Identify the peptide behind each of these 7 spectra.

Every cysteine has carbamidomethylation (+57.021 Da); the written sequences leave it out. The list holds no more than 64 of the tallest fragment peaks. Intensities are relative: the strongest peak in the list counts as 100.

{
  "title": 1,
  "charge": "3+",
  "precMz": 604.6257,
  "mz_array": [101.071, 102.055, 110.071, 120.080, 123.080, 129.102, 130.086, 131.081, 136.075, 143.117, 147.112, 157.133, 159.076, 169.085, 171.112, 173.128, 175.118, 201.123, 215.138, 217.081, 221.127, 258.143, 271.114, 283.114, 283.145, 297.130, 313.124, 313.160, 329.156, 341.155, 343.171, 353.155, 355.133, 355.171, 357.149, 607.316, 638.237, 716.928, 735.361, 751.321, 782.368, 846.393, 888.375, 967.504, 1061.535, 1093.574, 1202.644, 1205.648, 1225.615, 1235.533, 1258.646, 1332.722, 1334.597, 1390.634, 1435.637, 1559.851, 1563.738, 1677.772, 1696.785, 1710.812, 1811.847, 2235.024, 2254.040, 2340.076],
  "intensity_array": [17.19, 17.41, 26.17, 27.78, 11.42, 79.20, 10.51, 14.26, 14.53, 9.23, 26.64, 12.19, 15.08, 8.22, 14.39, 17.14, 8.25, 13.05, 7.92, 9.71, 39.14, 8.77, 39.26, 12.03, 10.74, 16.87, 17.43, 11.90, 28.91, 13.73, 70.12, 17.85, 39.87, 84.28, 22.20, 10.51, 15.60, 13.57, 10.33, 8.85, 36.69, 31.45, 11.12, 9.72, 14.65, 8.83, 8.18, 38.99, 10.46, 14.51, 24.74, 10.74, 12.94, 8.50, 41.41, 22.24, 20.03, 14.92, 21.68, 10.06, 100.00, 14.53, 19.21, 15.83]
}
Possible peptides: {"TFKTVFAEHISDECK": 0.98}
Modifications: only the fixed ones; Bonds covered: 9 of 14; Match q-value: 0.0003; Observed mass: 1810.855 Da
Identified fragments: 147.11 y1; 638.24 y5; 751.32 y6; 888.38 y7; 1235.53 y10; 1334.60 y11; 1435.64 y12; 1563.74 y13; 782.37 y13^2; 1710.81 y14; 1061.54 b9; 129.10 y1-18; 130.09 y1-17; 221.13 a2; 1811.85 precursor; 102.06 immonium E; 110.07 immonium H; 120.08 immonium F

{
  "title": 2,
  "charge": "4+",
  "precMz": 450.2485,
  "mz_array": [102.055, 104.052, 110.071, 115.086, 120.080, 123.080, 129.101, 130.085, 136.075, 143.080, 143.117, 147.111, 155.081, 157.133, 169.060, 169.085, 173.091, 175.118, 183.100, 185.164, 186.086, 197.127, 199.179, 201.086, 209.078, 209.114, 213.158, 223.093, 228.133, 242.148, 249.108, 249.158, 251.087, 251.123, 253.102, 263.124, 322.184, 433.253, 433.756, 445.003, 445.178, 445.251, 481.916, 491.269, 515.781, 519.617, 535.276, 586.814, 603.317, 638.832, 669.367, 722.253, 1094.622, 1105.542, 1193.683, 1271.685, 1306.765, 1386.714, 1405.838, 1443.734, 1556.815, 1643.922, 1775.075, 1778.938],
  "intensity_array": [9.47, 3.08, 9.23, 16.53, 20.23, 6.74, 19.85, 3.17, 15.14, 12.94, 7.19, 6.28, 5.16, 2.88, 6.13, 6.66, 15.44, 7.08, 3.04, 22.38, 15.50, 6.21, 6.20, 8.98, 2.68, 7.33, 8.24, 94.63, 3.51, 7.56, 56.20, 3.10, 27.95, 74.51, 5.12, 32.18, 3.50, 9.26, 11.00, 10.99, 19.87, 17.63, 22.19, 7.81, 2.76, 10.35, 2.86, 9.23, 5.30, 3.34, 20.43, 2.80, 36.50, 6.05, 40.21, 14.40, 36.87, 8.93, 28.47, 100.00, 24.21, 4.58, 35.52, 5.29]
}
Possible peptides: {"AAVIGDVIRVYSGHQGR": 0.90}
Modifications: none; Bonds covered: 7 of 16; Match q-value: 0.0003; Observed mass: 1796.965 Da
Identified fragments: 175.12 y1; 586.81 y10^2; 1271.69 y11; 1386.71 y12; 1443.73 y13; 481.92 y13^3; 1556.82 y14; 143.08 b2; 242.15 b3; 115.09 a2; 445.18 int YSGH; 110.07 immonium H; 136.08 immonium Y

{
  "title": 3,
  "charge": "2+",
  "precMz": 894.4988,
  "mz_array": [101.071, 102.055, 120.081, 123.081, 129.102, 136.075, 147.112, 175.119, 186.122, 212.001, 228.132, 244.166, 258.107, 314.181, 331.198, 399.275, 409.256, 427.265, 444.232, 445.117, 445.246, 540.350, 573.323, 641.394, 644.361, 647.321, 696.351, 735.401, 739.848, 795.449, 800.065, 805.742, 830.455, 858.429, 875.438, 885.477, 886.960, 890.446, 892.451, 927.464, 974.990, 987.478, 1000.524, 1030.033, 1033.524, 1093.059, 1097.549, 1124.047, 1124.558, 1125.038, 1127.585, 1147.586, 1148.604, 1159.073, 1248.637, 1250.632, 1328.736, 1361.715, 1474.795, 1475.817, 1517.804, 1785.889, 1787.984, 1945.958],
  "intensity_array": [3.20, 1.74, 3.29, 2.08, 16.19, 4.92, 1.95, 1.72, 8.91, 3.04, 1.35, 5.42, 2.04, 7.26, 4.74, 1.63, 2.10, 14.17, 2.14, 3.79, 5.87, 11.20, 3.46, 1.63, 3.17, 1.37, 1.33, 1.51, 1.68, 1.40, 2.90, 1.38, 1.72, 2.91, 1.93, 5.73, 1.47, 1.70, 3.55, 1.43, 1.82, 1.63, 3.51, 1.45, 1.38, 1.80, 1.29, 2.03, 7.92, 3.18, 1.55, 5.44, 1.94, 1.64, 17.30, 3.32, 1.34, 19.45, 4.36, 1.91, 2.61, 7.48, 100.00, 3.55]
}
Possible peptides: {"AGGKILTFDQLALESPK": 0.99}
Modifications: none; Bonds covered: 12 of 16; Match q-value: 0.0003; Species: Mus musculus; Observed mass: 1786.983 Da
Identified fragments: 147.11 y1; 244.17 y2; 331.20 y3; 573.32 y5; 644.36 y6; 1000.52 y9; 1147.59 y10; 1248.64 y11; 1361.72 y12; 1474.80 y13; 830.46 y15^2; 314.18 b4; 427.27 b5; 540.35 b6; 641.39 b7; 1328.74 b13; 129.10 y1-18; 409.26 b5-18; 101.07 a2; 885.48 precursor-18^2; 1787.98 precursor; 102.06 immonium E; 120.08 immonium F

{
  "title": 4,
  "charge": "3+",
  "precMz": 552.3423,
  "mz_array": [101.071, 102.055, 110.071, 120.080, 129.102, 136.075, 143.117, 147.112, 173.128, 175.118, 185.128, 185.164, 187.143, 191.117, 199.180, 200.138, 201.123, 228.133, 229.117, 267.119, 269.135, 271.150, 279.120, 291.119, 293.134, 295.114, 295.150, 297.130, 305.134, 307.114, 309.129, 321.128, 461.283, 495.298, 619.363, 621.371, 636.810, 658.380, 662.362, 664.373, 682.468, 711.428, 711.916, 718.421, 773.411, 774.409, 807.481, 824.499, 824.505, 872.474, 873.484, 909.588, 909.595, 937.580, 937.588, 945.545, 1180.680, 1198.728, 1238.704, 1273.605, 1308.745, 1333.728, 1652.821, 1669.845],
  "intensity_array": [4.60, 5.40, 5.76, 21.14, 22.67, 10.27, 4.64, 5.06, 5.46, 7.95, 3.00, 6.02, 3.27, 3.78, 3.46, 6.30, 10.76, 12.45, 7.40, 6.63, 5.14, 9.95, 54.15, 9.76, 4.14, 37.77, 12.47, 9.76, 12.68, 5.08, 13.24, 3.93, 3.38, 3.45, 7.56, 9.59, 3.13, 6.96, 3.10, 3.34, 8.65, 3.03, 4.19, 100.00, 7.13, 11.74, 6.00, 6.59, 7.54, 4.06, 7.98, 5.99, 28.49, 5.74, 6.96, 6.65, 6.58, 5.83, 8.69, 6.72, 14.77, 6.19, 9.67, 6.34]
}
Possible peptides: {"VRKQVVNIPSFIVR": 0.90}
Modifications: none; Bonds covered: 5 of 13; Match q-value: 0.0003; Species: Homo sapiens; Observed mass: 1654.005 Da
Identified fragments: 175.12 y1; 621.37 y5; 718.42 y6; 945.55 y8; 824.51 b7; 937.59 b8; 120.08 b2-17^2; 495.30 b4-17; 807.48 b7-17; 909.60 a8; 101.07 immonium Q

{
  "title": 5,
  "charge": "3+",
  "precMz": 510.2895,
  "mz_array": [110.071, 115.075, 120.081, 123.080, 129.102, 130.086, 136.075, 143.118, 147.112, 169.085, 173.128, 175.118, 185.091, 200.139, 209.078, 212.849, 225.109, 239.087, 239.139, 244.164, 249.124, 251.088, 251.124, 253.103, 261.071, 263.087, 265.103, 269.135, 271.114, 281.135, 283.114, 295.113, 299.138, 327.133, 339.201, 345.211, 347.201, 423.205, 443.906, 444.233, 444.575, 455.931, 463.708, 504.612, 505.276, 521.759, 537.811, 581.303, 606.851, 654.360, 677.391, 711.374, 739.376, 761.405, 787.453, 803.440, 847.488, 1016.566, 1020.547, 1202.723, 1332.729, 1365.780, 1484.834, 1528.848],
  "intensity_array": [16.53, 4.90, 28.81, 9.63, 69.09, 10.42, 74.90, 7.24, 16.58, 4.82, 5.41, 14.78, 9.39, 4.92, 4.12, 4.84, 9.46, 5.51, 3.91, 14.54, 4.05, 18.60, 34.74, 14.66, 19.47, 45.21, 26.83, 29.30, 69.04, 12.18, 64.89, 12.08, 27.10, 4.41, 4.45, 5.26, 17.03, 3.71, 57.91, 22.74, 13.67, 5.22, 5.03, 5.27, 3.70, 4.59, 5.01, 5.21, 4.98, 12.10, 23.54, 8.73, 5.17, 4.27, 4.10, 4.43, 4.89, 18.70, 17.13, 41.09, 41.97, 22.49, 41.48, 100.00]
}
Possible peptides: {"YYKNIGLGFKTPK": 0.99}
Modifications: none; Bonds covered: 9 of 12; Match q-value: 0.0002; Observed mass: 1527.847 Da
Identified fragments: 147.11 y1; 244.16 y2; 345.21 y3; 677.39 y6; 339.20 y6^2; 847.49 y8; 537.81 y10^2; 1202.72 y11; 1365.78 y12; 455.93 y12^3; 327.13 b2; 739.38 b6; 129.10 y1-18; 130.09 y1-17; 299.14 a2; 711.37 a6; 504.61 precursor-17^3; 1528.85 precursor; 120.08 immonium F; 136.08 immonium Y

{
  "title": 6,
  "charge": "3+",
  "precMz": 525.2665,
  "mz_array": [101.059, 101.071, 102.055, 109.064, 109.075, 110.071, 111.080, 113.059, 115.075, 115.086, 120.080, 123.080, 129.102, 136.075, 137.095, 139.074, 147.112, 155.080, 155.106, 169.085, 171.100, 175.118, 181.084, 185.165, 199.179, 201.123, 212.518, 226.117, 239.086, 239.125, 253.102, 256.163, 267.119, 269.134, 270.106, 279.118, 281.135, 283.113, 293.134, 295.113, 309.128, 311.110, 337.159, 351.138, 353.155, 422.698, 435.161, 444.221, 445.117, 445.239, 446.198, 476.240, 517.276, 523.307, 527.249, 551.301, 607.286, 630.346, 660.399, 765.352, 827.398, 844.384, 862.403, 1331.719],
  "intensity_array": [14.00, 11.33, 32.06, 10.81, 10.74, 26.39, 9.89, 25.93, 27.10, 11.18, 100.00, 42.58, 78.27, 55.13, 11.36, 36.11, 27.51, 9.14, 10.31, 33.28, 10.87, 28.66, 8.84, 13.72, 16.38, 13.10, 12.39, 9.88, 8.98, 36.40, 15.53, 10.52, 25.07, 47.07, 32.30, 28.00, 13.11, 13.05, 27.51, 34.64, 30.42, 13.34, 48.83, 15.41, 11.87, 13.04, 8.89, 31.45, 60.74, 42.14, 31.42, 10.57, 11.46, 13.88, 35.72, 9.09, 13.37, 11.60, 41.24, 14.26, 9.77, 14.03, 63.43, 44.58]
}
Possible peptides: {"AALVDLEPGTMDSVR": 0.90}
Modifications: none; Bonds covered: 6 of 14; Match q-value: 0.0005; Observed mass: 1572.778 Da
Identified fragments: 175.12 y1; 476.24 y4; 607.29 y5; 765.35 y7; 862.40 y8; 256.16 b3; 844.38 y8-18; 422.70 y8-18^2; 115.09 a2; 102.06 immonium E

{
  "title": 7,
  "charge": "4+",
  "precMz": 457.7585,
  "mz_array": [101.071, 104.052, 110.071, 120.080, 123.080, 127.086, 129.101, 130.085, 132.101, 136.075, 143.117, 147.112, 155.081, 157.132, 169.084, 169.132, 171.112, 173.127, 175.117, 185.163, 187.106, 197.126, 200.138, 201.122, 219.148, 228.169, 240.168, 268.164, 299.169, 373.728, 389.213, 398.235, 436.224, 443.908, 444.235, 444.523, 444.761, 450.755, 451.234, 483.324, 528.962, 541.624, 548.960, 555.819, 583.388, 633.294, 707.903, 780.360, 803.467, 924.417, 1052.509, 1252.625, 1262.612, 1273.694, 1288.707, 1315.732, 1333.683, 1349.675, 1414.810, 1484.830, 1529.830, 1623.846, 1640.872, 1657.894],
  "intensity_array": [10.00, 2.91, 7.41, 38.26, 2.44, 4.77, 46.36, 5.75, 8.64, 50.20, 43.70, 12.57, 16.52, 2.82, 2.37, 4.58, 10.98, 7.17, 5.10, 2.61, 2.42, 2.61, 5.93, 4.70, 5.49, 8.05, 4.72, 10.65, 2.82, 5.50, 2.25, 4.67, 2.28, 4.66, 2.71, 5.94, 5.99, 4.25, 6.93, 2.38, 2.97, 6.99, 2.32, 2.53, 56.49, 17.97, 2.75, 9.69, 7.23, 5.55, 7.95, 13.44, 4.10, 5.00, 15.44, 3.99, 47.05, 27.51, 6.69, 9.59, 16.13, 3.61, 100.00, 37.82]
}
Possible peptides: {"GLQDVLRTNLGPKGTMK": 0.90}
Modifications: none; Bonds covered: 7 of 16; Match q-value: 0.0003; Observed mass: 1827.005 Da
Identified fragments: 147.11 y1; 436.22 y4; 1315.73 y12; 1414.81 y13; 707.90 y13^2; 1529.83 y14; 1657.89 y15; 171.11 b2; 299.17 b3; 555.82 b10^2; 129.10 y1-18; 130.09 y1-17; 1640.87 y15-17; 143.12 a2; 268.16 int LGP; 101.07 immonium Q; 104.05 immonium M

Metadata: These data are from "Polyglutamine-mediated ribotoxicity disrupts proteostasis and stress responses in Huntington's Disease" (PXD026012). The study covers Homo sapiens and Mus musculus. Cleavage enzyme: trypsin. Fragments with a clear isotope pattern were recalculated as singly charged ions.